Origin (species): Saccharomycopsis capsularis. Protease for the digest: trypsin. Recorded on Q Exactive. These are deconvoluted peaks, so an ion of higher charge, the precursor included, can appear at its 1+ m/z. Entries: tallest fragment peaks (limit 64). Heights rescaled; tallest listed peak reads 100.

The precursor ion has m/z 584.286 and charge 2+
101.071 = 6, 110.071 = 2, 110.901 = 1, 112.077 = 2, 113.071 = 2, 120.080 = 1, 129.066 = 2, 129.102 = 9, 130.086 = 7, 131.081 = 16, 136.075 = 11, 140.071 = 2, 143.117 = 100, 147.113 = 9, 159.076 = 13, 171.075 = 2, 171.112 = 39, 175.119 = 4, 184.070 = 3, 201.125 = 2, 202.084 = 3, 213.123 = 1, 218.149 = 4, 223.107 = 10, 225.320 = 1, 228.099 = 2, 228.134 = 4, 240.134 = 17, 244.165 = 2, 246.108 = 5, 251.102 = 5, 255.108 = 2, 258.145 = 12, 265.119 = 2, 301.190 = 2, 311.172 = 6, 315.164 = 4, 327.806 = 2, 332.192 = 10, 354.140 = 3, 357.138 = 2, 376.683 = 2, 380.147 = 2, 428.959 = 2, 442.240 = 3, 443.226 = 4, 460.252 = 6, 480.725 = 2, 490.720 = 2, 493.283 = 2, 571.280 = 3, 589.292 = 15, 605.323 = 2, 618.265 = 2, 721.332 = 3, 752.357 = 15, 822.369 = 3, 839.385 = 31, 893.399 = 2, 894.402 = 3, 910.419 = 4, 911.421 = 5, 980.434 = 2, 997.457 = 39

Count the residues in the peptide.
Residues: 11.

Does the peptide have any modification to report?
None.

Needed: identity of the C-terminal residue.
That is lysine (K).

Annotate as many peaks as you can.
147.113 = y1, 218.149 = y2, 332.192 = y3, 460.252 = y4, 589.292 = y5, 752.357 = y6, 376.683 = y6++, 839.385 = y7, 910.419 = y8, 997.457 = y9, 171.112 = b2, 258.145 = b3, 129.102 = y1-H2O, 130.086 = y1-NH3, 201.125 = y2-NH3, 315.164 = y3-NH3, 442.240 = y4-H2O, 443.226 = y4-NH3, 571.280 = y5-H2O, 822.369 = y7-NH3, 893.399 = y8-NH3, 980.434 = y9-NH3, 490.720 = y9-NH3++, 240.134 = b3-H2O, 311.172 = b4-H2O, 143.117 = a2, 131.081 = int(SA-CO), 159.076 = int(SA), 223.107 = int(SY-CO), 228.099 = int(SAS-H2O), 246.108 = int(SAS), 251.102 = int(SY), 380.147 = int(SYE), 101.071 = immonium Q, 136.075 = immonium Y, 894.402 = y8-NH3 iso1

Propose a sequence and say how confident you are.
AVSASYEQNAK (0.99)

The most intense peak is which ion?
Peak m/z 143.117 -> a2: the first 2 residues (AV), charge 1+, minus CO.

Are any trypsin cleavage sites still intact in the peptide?
No site was missed.